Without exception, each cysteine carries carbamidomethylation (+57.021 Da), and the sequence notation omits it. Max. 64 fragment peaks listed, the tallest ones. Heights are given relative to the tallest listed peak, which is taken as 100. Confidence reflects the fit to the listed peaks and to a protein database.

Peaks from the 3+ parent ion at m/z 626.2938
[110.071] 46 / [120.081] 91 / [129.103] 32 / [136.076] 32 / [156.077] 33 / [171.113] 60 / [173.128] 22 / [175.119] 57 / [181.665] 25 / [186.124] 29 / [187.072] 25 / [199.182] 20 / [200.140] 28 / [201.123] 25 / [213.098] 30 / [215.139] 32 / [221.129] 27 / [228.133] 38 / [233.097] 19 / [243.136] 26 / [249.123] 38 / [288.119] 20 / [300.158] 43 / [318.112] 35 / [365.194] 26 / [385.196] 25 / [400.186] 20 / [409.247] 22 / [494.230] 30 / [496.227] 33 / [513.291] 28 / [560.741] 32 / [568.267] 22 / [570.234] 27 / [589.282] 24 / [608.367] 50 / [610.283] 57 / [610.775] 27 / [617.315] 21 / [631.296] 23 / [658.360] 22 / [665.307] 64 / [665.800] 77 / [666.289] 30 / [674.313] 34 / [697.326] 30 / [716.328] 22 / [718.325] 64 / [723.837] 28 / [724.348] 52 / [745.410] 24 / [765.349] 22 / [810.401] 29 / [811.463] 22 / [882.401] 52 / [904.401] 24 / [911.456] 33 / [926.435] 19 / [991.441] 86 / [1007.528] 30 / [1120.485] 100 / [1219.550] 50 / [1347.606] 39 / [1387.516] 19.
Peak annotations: {"y1": 175.119, "y2": 365.194, "y3": 494.230, "y4": 631.296, "y5": 718.325, "y6": 904.401, "y7": 991.441, "y7++": 496.227, "y8": 1120.485, "y8++": 560.741, "y9": 1219.550, "y9++": 610.283, "y10": 1347.606, "y10++": 674.313, "y11++": 723.837, "y14++": 882.401, "b2": 171.113, "b3": 300.158, "y10-H2O++": 665.307, "y10-NH3++": 665.800, "int. GE": 187.072, "int. VQ-CO": 200.140, "int. VQ": 228.133, "int. GEM": 318.112, "imm H": 110.071}
Suggested sequence: LGEMVQVESWSHEW[Trp->Kynurenin]R - probable, 90%
Mods: oxidation to kynurenine on W14
Molecular formula: C82H121N23O26S
Matched intensity: 51%
Backbone bonds with an ion: 14 of 14
Species: Mycobacterium tuberculosis
Observed mass: 1875.860 Da
Order taken from the database: none

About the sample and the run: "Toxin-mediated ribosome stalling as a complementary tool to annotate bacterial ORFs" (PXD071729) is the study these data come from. Biological source: Mycobacterium tuberculosis H37Rv. The peptides come from proteins digested with trypsin. Spectra were acquired on Orbitrap Eclipse.